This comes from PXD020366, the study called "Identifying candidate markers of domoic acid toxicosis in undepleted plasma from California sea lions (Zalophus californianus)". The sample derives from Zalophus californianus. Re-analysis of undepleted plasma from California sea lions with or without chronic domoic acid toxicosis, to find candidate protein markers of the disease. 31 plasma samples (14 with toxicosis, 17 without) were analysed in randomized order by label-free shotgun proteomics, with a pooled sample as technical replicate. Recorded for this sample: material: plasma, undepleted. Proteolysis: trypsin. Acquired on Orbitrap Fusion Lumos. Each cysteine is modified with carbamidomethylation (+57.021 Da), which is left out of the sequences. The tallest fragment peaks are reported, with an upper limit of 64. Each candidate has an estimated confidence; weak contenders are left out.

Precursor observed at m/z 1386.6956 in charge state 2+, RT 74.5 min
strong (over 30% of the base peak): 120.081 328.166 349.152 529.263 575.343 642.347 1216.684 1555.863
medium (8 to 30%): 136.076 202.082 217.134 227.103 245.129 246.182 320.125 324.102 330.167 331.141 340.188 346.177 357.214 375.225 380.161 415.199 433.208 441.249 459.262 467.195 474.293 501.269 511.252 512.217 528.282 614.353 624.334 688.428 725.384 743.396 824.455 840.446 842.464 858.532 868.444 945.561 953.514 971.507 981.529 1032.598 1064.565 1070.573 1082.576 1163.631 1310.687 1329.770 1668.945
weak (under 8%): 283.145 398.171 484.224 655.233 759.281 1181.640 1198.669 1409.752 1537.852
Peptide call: NSFYCSPFTLPELPSSSGLITVEVK
Match confidence: secure
Other candidates: none
Chemical formula: C126H194N28O40S | Theoretical neutral mass: 2771.3728 Da | Precursor error: +1.4 ppm | Share of listed intensity explained: 68% | Taxon: Zalophus californianus
Fragment ions:
120.081,Imm-F
136.076,Imm-Y
202.082,b(2)
217.134,int. PF-CO
227.103,int. PE
245.129,int. PF
246.182,y(2)
324.102,int. YC
328.166,int. PFT-H2O
330.167,int. TVE
331.141,b(3)-H2O
340.188,int. LPE
346.177,int. PFT
349.152,b(3)
357.214,y(3)-H2O
375.225,y(3)
380.161,int. SFY-H2O
398.171,int. SFY
433.208,int. SPFT
459.262,int. PFTL
474.293,y(4)
484.224,a(4)
512.217,b(4)
529.263,int. PSSSGL
575.343,y(5)
688.428,y(6)
759.281,b(6)
858.532,y(8)
945.561,y(9)
1032.598,y(10)
1198.669,y(12)-H2O
1216.684,y(12)
1329.770,y(13)
1537.852,y(15)-H2O
1555.863,y(15)
1668.945,y(16)